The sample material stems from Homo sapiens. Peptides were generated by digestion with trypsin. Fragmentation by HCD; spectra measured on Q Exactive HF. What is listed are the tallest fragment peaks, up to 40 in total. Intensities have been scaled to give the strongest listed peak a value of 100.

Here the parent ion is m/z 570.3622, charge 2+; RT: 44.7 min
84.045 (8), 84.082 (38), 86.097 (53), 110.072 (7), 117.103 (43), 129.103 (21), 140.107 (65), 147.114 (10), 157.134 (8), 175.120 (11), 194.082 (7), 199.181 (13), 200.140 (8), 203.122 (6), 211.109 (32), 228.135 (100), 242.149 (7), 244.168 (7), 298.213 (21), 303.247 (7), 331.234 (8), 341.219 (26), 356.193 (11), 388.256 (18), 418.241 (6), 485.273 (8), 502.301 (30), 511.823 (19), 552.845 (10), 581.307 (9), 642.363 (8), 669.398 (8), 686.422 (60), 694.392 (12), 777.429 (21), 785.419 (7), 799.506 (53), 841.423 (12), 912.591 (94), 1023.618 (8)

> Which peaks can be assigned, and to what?
| m/z | ion |
|---|---|
| 84.045 | imm. Q-NH3 |
| 84.082 | imm. K-NH3 |
| 86.097 | imm. L/I |
| 129.103 | y1-H2O |
| 147.114 | y1 |
| 200.140 | a2 |
| 211.109 | b2-NH3 |
| 228.135 | b2 |
| 242.149 | int QL |
| 298.213 | int IK[+56.0262] |
| 331.234 | y2 |
| 341.219 | b3 |
| 356.193 | int K[+56.0262]NG |
| 388.256 | y3 |
| 485.273 | y4-NH3 |
| 502.301 | y4 |
| 669.398 | y5-NH3 |
| 686.422 | y5 |
| 799.506 | y6 |
| 912.591 | y7 |
| 1023.618 | y8-NH3 |

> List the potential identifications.
VQLIK[+56.0262]NGK[+56.0262]K
Assignment confidence: probable, 90%

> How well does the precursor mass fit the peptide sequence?
The calculated value is m/z 570.3610, and the resulting error is +2.2 ppm.

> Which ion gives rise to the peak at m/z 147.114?
You are looking at y1 at m/z 147.114, which corresponds to the last residue (K), charge 1+.